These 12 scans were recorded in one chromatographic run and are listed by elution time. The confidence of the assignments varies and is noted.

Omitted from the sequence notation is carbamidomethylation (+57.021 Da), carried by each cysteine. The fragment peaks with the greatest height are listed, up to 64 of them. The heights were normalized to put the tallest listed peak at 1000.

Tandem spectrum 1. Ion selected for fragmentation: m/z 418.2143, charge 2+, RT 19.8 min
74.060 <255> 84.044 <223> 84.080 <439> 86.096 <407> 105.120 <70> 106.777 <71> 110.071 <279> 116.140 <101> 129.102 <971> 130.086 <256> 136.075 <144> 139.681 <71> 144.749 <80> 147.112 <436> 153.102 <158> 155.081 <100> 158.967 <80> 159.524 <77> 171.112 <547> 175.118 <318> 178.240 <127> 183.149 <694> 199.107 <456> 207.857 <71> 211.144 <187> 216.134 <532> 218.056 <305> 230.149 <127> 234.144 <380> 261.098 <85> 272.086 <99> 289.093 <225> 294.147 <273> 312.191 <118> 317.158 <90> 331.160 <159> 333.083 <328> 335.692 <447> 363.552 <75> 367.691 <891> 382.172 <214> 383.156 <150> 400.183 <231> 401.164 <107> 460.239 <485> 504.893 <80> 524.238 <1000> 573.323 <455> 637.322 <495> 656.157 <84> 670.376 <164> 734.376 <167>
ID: TPITEM[Oxidation]K (confident)
Elemental formula: C35H62N8O13S; Error: -2.0 ppm; Cleavages seen: 5 of 6; Neutral mass: 834.414 Da
Assigned peaks: 147.11 (y1), 294.15 (y2), 524.24 (y4), 637.32 (y5), 734.38 (y6), 367.69 (y6^2), 199.11 (b2), 312.19 (b3), 129.10 (y1-H2O), 130.09 (y1-NH3), 230.15 (y2-CH4SO), 460.24 (y4-CH4SO), 573.32 (y5-CH4SO), 670.38 (y6-CH4SO), 335.69 (y6-CH4SO^2), 74.06 (a1), 171.11 (a2), 84.04 (E-H2O immonium), 84.08 (K-NH3 immonium), 86.10 (L/I immonium)

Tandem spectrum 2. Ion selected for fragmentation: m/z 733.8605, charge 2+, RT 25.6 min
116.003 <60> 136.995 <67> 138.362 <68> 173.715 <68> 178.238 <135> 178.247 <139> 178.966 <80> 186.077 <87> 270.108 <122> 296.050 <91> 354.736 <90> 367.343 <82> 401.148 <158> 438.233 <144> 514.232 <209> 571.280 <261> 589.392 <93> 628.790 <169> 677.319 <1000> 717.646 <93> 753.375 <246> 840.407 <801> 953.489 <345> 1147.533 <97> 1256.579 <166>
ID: IPDGMISGHANQAR (probable)
Elemental formula: C60H99N21O20S; Error: -2.1 ppm; Cleavages seen: 6 of 13; Neutral mass: 1465.706 Da
Assigned peaks: 753.38 (y7), 840.41 (y8), 953.49 (y9), 571.28 (y11^2), 1256.58 (y12), 628.79 (y12^2), 677.32 (y13^2), 514.23 (b5), 270.11 (PDG internal), 401.15 (PDGM internal)

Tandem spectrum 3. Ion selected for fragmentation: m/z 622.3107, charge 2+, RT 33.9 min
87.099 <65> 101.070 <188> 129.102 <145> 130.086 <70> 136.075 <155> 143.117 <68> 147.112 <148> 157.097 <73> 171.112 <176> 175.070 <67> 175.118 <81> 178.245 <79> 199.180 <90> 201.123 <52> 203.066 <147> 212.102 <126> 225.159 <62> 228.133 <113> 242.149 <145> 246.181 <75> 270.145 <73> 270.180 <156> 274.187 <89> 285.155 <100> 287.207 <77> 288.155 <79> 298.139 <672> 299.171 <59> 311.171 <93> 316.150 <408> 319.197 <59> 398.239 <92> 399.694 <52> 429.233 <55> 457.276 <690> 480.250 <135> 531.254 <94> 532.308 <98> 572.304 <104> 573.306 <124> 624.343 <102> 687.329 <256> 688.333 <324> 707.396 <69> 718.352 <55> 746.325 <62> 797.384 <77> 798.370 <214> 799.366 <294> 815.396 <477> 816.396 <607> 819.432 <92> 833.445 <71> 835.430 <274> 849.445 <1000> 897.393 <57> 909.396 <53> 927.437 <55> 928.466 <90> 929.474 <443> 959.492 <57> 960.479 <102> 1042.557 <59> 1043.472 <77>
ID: DSLLQDDPNVK (confident)
Elemental formula: C52H86N14O21; Error: -1.9 ppm; Cleavages seen: 8 of 10; Neutral mass: 1242.607 Da
Assigned peaks: 147.11 (y1), 246.18 (y2), 457.28 (y4), 572.30 (y5), 687.33 (y6), 928.47 (y8), 203.07 (b2), 316.15 (b3), 429.23 (b4), 129.10 (y1-H2O), 130.09 (y1-NH3), 797.38 (y7-H2O), 298.14 (b3-H2O), 175.07 (a2), 288.16 (a3), 311.17 (PNV internal), 101.07 (Q immonium)

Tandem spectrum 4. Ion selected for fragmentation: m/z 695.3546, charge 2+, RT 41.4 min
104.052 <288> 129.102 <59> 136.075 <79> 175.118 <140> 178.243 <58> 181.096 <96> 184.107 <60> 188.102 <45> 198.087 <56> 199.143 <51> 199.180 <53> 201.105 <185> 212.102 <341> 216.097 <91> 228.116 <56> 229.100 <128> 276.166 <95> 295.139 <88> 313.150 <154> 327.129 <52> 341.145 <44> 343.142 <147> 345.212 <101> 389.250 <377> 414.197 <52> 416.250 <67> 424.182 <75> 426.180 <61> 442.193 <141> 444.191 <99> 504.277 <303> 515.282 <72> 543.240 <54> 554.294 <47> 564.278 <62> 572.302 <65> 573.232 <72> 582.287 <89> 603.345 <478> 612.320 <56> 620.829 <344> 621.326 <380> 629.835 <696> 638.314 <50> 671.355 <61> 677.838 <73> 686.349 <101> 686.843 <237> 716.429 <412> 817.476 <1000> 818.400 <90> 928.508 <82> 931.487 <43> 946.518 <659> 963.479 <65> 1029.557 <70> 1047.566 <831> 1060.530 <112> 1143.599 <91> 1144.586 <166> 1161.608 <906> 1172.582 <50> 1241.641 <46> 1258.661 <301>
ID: MPNTETLVDITR (confident)
Elemental formula: C58H100N16O21S; Error: -1.7 ppm; Cleavages seen: 11 of 11; Neutral mass: 1388.695 Da
Assigned peaks: 175.12 (y1), 276.17 (y2), 389.25 (y3), 504.28 (y4), 603.35 (y5), 716.43 (y6), 817.48 (y7), 946.52 (y8), 1047.57 (y9), 1161.61 (y10), 1258.66 (y11), 629.84 (y11^2), 229.10 (b2), 343.14 (b3), 444.19 (b4), 573.23 (b5), 928.51 (y8-H2O), 1029.56 (y9-H2O), 515.28 (y9-H2O^2), 1143.60 (y10-H2O), 1144.59 (y10-NH3), 572.30 (y10-H2O^2), 1241.64 (y11-NH3), 620.83 (y11-H2O^2), 621.33 (y11-NH3^2), 426.18 (b4-H2O), 201.11 (a2), 686.35 (parent-H2O^2), 686.84 (parent-NH3^2), 184.11 (PN-CO internal), 212.10 (PN internal), 295.14 (PNT-H2O internal), 313.15 (PNT internal), 442.19 (PNTE internal), 543.24 (PNTET internal), 104.05 (M immonium)
Probably co-isolated: GTGIELSWEAPTK/2 at m/z 694.85, with 216.10 (b3), 345.21 (y3), 416.25 (y4), 818.40 (y7), 931.49 (y8), 1060.53 (y9)

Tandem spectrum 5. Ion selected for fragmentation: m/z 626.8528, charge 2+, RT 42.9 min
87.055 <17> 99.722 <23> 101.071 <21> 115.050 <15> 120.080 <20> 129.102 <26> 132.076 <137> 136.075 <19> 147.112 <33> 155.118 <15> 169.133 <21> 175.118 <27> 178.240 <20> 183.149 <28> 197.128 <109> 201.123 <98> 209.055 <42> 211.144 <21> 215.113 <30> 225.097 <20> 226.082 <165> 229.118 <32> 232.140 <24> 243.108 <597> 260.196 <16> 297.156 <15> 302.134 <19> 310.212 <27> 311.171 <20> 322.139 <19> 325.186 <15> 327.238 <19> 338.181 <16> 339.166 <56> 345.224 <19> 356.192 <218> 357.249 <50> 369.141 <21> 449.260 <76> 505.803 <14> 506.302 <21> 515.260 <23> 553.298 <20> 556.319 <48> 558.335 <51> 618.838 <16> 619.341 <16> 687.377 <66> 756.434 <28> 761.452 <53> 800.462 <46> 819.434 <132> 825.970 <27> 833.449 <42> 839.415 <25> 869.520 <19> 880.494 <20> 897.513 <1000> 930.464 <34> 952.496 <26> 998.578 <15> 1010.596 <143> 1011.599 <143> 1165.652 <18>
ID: NQLPIENVLGR (confident)
Elemental formula: C54H93N17O17; Error: -2.0 ppm; Cleavages seen: 8 of 10; Neutral mass: 1251.691 Da
Assigned peaks: 175.12 (y1), 232.14 (y2), 345.22 (y3), 558.34 (y5), 687.38 (y6), 800.46 (y7), 897.51 (y8), 449.26 (y8^2), 1010.60 (y9), 505.80 (y9^2), 243.11 (b2), 356.19 (b3), 880.49 (y8-NH3), 225.10 (b2-H2O), 226.08 (b2-NH3), 338.18 (b3-H2O), 339.17 (b3-NH3), 87.06 (a1), 215.11 (a2), 183.15 (LP-CO internal), 211.14 (LP internal), 553.30 (PIENV internal), 101.07 (Q immonium), 1011.60 (y9 iso1)

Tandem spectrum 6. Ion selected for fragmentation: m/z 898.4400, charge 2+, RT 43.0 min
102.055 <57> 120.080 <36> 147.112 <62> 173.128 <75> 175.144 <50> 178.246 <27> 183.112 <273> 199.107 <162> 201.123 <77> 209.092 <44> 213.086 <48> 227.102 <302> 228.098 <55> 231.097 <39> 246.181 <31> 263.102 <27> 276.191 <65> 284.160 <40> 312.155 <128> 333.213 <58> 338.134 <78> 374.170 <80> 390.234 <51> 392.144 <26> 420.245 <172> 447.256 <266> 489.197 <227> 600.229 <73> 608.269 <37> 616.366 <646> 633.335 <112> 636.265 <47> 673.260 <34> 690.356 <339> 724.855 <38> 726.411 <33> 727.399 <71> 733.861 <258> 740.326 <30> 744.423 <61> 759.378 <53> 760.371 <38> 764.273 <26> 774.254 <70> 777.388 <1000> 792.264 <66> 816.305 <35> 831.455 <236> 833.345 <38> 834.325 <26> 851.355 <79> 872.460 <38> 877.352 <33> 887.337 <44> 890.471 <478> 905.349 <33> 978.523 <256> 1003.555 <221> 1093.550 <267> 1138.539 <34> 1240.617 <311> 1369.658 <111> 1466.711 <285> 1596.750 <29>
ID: VTEPEFDFSQPVSSVK (confident)
Elemental formula: C81H122N18O28; Error: -1.2 ppm; Cleavages seen: 13 of 15; Neutral mass: 1794.865 Da
Assigned peaks: 147.11 (y1), 246.18 (y2), 333.21 (y3), 420.25 (y4), 616.37 (y6), 744.42 (y7), 831.46 (y8), 978.52 (y9), 1093.55 (y10), 1240.62 (y11), 1369.66 (y12), 1466.71 (y13), 733.86 (y13^2), 201.12 (b2), 726.41 (y7-H2O), 727.40 (y7-NH3), 724.86 (y13-H2O^2), 183.11 (b2-H2O), 312.16 (b3-H2O), 173.13 (a2), 199.11 (EP-CO internal), 209.09 (EP-H2O internal), 213.09 (TE-H2O internal), 227.10 (EP internal), 231.10 (TE internal), 263.10 (FD internal), 284.16 (PVS internal), 374.17 (PEF internal), 392.14 (EFD internal), 489.20 (PEFD internal), 636.27 (PEFDF internal), 102.06 (E immonium), 120.08 (F immonium)

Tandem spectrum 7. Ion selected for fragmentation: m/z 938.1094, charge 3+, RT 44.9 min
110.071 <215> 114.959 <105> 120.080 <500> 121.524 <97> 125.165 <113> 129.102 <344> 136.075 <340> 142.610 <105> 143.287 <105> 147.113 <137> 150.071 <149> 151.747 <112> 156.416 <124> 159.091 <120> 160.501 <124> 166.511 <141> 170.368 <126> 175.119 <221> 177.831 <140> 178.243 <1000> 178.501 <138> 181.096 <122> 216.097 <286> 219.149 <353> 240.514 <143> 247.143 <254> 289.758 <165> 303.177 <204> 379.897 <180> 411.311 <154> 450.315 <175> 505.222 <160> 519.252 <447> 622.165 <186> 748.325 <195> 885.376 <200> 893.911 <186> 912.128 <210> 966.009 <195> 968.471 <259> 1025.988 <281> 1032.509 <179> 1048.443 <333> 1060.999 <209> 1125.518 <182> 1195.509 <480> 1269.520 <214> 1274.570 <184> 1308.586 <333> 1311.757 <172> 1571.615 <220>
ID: FVNTTEADVNVNTVLFYHNDSEQR (probable)
Elemental formula: C122H182N34O43; Error: -1.3 ppm; Cleavages seen: 11 of 23; Neutral mass: 2811.306 Da
Assigned peaks: 175.12 (y1), 303.18 (y2), 519.25 (y4), 748.33 (y6), 885.38 (y7), 1048.44 (y8), 1195.51 (y9), 1308.59 (y10), 1061.00 (y18^2), 1125.52 (y19^2), 247.14 (b2), 1274.57 (y22-H2O^2), 219.15 (a2), 216.10 (NT internal), 110.07 (H immonium), 120.08 (F immonium), 136.08 (Y immonium)

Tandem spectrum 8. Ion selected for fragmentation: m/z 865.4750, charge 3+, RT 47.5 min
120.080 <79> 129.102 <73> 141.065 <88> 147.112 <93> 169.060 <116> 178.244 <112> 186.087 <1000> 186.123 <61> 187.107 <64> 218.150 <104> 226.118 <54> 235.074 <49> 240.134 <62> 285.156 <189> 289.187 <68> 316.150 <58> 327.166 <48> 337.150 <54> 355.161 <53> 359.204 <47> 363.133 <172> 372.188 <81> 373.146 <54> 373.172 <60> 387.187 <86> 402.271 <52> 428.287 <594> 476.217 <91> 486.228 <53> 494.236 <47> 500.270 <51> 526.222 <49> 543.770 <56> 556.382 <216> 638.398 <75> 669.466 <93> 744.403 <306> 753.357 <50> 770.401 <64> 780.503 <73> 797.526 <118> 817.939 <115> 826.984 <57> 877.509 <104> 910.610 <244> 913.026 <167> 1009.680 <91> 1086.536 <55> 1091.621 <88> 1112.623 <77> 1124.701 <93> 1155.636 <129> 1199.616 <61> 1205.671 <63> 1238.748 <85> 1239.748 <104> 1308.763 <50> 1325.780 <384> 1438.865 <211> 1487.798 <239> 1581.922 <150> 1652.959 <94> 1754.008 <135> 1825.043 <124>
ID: ANVSNGNIATAEISNDILQLKPLAK (confident)
Elemental formula: C112H192N32O38; Error: -1.7 ppm; Cleavages seen: 15 of 24; Neutral mass: 2593.403 Da
Assigned peaks: 147.11 (y1), 218.15 (y2), 428.29 (y4), 556.38 (y5), 669.47 (y6), 797.53 (y7), 910.61 (y8), 1581.92 (y14), 1652.96 (y15), 826.98 (y15^2), 1754.01 (y16), 877.51 (y16^2), 1825.04 (y17), 913.03 (y17^2), 1155.64 (y22^2), 186.09 (b2), 285.16 (b3), 372.19 (b4), 486.23 (b5), 129.10 (y1-H2O), 780.50 (y7-NH3), 169.06 (b2-NH3), 355.16 (b4-NH3), 526.22 (b6-NH3), 753.36 (b8-NH3), 187.11 (VS internal), 373.15 (SNGN internal), 373.17 (ATAE internal)
Probably co-isolated: M[Oxidation]SQLLDSAVFPGNQGGPLEHVIAAK/3 at m/z 865.78, with 235.07 (b2), 289.19 (y3), 363.13 (b3), 402.27 (y4), 476.22 (b4), 638.40 (y6), 1091.62 (y11), 1487.80 (y15)

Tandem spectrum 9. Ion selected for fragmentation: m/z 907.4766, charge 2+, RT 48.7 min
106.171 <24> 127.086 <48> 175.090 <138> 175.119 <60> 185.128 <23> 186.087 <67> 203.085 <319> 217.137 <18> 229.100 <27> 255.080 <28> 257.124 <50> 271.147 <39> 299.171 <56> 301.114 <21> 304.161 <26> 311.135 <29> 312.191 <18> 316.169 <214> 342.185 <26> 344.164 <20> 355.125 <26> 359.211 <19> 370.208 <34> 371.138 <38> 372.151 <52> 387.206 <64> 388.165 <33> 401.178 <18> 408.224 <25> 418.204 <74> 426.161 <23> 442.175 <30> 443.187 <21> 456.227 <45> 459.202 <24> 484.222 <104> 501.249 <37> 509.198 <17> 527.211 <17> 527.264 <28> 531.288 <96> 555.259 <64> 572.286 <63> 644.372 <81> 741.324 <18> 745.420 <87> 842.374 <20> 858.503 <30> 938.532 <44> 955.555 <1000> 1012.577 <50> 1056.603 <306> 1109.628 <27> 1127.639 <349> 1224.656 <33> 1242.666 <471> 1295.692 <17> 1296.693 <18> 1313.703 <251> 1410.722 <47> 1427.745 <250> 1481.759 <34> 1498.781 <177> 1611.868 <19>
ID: AMIANADATPLTLLNER (confident)
Elemental formula: C77H132N22O26S; Error: -1.0 ppm; Cleavages seen: 15 of 16; Neutral mass: 1812.939 Da
Assigned peaks: 175.12 (y1), 304.16 (y2), 418.20 (y3), 531.29 (y4), 644.37 (y5), 745.42 (y6), 858.50 (y7), 955.56 (y8), 1056.60 (y9), 1127.64 (y10), 1242.67 (y11), 1313.70 (y12), 1427.75 (y13), 1498.78 (y14), 1611.87 (y15), 203.09 (b2), 316.17 (b3), 387.21 (b4), 501.25 (b5), 572.29 (b6), 401.18 (y3-NH3), 938.53 (y8-NH3), 1109.63 (y10-H2O), 1224.66 (y11-H2O), 1295.69 (y12-H2O), 1410.72 (y13-NH3), 1481.76 (y14-NH3), 484.22 (b5-NH3), 555.26 (b6-NH3), 741.32 (b8-NH3), 842.37 (b9-NH3), 175.09 (a2), 359.21 (a4), 185.13 (IA internal), 186.09 (AN internal), 257.12 (ANA internal), 299.17 (IAN internal), 301.11 (NAD internal), 312.19 (TPL internal), 370.21 (IANA internal), 372.15 (ANAD internal), 1296.69 (y12-H2O iso1)

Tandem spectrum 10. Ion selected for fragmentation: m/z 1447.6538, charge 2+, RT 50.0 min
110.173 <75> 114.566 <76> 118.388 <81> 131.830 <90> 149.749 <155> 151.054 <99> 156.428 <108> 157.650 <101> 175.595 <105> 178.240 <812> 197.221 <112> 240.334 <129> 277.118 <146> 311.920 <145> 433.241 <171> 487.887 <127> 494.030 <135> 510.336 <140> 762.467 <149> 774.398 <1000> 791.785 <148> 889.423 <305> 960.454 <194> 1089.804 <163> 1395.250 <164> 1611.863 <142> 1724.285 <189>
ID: EFIQANYTGYDGDAEFLAEPTEATNK (possible)
Neutral mass: 2893.293 Da
Assigned peaks: 433.24 (y4), 889.42 (y8), 960.45 (y9), 277.12 (b2)

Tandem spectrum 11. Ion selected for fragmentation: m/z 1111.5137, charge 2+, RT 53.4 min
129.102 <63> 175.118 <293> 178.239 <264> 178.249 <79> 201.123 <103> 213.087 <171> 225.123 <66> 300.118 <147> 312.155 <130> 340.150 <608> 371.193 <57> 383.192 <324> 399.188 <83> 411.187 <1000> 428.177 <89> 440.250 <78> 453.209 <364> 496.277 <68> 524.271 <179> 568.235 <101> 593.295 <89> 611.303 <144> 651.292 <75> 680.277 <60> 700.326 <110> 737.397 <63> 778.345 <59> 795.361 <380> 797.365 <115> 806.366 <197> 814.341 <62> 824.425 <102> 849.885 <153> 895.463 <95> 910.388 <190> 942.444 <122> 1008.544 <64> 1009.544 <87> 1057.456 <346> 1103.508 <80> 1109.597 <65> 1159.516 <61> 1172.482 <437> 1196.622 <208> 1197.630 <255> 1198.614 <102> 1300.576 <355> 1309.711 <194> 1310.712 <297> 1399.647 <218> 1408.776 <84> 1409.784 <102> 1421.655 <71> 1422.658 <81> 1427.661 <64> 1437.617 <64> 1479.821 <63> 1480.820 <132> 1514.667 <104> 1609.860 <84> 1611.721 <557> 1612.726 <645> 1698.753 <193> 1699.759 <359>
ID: [Gln->pyro-Glu]-QLDALSPDVKDFDNLDYDR (confident)
Elemental formula: C97H144N24O36; Error: -2.1 ppm; Cleavages seen: 15 of 18; Neutral mass: 2221.013 Da
Assigned peaks: 175.12 (y1), 453.21 (y3), 568.24 (y4), 795.36 (y6), 910.39 (y7), 1057.46 (y8), 1172.48 (y9), 1300.58 (y10), 1399.65 (y11), 700.33 (y11^2), 1514.67 (y12), 1611.72 (y13), 806.37 (y13^2), 1698.75 (y14), 849.89 (y14^2), 225.12 (b2), 340.15 (b3), 411.19 (b4), 524.27 (b5), 611.30 (b6), 1427.66 (b13), 797.37 (y13-H2O^2), 593.30 (b6-H2O), 312.16 (a3), 383.19 (a4), 496.28 (a5), 201.12 (LS internal), 213.09 (PD internal), 300.12 (SPD internal), 399.19 (SPDV internal), 440.25 (PDVK internal), 1612.73 (y13 iso1), 1699.76 (y14 iso1)

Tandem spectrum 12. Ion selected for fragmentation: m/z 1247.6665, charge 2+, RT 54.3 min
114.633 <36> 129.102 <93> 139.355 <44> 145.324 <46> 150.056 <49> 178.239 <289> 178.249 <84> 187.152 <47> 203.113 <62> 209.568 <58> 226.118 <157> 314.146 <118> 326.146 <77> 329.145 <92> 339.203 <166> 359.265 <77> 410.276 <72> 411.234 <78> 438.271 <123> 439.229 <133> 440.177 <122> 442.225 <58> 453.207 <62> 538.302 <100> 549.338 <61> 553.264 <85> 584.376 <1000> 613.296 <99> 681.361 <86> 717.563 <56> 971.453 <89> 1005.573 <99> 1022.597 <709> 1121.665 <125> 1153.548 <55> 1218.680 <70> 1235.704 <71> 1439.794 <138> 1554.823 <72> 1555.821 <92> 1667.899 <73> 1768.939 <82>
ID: GIQGQEITLDGFNVPNNIPQLVK (probable)
Elemental formula: C111H180N30O35; Error: -1.7 ppm; Cleavages seen: 10 of 22; Neutral mass: 2493.318 Da
Assigned peaks: 359.27 (y3), 584.38 (y5), 1022.60 (y9), 1121.67 (y10), 1235.70 (y11), 1439.79 (y13), 1554.82 (y14), 1667.90 (y15), 1768.94 (y16), 613.30 (b6), 129.10 (y1-H2O), 1005.57 (y9-NH3), 1218.68 (y11-NH3), 226.12 (PQ internal), 314.15 (QGQ internal), 326.15 (PNN internal), 339.20 (IPQ internal), 438.27 (PQLV internal), 439.23 (PNNI internal), 1555.82 (y14 iso1)

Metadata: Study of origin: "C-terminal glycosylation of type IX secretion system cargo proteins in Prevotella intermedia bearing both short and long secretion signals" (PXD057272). This one is from Prevotella intermedia ATCC 25611 = DSM 20706. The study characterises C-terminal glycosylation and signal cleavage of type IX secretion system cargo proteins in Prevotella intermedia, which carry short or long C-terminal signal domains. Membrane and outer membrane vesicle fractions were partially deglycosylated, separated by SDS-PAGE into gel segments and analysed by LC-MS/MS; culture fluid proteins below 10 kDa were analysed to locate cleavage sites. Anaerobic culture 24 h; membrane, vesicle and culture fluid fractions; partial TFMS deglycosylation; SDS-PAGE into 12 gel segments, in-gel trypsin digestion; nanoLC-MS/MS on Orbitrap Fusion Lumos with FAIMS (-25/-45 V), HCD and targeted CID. Conditions of this sample: strain: ATCC 25611; medium: brain-heart infusion and tryptic soy broth with hemin, vitamin K and cysteine; time: 24 h growth. Protein digestion was performed with trypsin. MS instrument: Orbitrap Fusion Lumos | fragmentation: HCD.